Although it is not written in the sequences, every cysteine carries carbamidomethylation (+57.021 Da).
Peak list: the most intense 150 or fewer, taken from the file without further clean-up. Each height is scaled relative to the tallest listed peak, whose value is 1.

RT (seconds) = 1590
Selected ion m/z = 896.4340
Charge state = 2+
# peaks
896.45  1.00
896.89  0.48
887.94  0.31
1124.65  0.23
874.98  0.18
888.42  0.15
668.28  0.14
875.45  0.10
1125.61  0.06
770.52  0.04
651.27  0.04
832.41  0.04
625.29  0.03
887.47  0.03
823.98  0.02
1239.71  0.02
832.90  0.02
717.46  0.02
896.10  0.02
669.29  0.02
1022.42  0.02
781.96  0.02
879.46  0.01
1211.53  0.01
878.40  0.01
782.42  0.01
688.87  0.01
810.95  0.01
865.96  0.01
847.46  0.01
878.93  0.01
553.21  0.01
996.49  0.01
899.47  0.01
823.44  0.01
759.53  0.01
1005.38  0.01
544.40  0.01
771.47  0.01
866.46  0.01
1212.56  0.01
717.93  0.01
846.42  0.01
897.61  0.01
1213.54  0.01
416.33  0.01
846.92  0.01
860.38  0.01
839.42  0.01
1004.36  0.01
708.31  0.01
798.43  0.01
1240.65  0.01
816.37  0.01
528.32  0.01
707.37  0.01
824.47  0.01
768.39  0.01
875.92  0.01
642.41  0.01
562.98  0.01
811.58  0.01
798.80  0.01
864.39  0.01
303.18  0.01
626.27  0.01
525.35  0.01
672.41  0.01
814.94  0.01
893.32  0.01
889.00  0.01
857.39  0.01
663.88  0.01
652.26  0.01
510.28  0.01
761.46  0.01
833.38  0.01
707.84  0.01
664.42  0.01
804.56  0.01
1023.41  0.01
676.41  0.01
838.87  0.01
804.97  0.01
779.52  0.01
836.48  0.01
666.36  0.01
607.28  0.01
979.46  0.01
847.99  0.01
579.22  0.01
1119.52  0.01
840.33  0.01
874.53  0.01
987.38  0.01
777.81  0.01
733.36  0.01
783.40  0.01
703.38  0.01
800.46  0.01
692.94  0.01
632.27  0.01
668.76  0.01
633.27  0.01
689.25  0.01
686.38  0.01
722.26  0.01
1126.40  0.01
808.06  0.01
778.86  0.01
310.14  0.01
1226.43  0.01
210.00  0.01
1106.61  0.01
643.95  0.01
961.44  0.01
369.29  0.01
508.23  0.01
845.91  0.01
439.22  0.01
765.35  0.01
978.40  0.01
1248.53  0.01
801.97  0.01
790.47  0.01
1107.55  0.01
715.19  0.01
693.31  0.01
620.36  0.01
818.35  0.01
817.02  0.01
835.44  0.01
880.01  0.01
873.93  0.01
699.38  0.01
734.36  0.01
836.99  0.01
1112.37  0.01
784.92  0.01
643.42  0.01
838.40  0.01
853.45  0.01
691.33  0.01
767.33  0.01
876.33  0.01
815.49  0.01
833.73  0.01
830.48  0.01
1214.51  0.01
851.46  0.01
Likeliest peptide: [+43.0058]-GEEGHDPKEPEQLRK
Confidence: 85%
Modifications: carbamylation on the N-terminus
Chemical formula: C74H118N24O28
Error: -0.7 ppm
Explained intensity: 22%
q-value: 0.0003
Measured neutral mass: 1790.853 Da
Order not shown by the fragments: G4-H5, P7-K8, P10-E11, L13-R14
Explained peaks: [(1124.65, "y9+"), (668.28, "b6+"), (875.45, "b8-H2O+"), (1125.61, "y9+ 13C"), (770.52, "y6+"), (651.27, "b6-NH3+"), (887.47, "prec-H2O++"), (1239.71, "y10+"), (717.46, "y12++"), (1022.42, "b9+"), (781.96, "y13++"), (553.21, "b5+"), (899.47, "y7+"), (823.44, "b14++"), (1005.38, "b9-NH3+"), (544.40, "y4+"), (771.47, "y6+ 13C"), (846.42, "y14++"), (416.33, "y3+"), (1240.65, "y10+ 13C"), (652.26, "b6-NH3+ 13C"), (1023.41, "b9+ 13C")]

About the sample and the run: Material from Homo sapiens was analysed. Protein digestion was performed with trypsin. How were the spectra acquired? On Orbitrap Fusion Lumos, using HCD. MS2 resolution: low (0.5 m/z tolerance).